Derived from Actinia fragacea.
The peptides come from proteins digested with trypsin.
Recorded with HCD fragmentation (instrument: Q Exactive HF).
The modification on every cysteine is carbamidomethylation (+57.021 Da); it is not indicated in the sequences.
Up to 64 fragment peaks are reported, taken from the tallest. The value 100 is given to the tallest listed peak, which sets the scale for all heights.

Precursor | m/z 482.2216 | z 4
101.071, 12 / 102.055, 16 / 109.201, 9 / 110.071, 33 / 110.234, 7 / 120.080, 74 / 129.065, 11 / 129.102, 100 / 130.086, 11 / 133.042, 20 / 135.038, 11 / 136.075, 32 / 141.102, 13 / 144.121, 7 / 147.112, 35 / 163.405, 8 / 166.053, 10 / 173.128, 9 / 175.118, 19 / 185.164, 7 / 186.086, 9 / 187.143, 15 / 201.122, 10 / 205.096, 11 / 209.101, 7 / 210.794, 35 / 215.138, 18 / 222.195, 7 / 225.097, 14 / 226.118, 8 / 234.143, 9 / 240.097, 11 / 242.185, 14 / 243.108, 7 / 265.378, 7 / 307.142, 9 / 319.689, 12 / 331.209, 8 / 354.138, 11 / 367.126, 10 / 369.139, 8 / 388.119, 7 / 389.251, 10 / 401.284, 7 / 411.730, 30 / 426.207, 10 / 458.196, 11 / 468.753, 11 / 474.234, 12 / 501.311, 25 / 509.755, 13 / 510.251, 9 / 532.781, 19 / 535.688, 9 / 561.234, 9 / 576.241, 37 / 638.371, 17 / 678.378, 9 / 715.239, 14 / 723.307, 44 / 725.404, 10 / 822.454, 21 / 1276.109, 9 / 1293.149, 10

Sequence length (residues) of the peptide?
Number of residues: 18.

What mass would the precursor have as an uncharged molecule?
1924.857 Da, found by subtracting 1.00728 from the m/z and multiplying the difference by 4.

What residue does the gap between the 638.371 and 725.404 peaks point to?
The two peaks differ by 87.033; this matches serine (S), residue mass 87.032.

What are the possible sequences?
{"SHESCNFGANPSHAVVGR": 0.99}

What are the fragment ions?
imm(E)	102.055
imm(H)	110.071
imm(F)	120.080
imm(C(cam))	133.042
y1	175.118
b2	225.097
int GAN	243.108
y6++	319.689
y3	331.209
b3	354.138
y8++	411.730
y9++	468.753
y5	501.311
y11++	532.781
y6	638.371
b6	715.239
y7	725.404
y8	822.454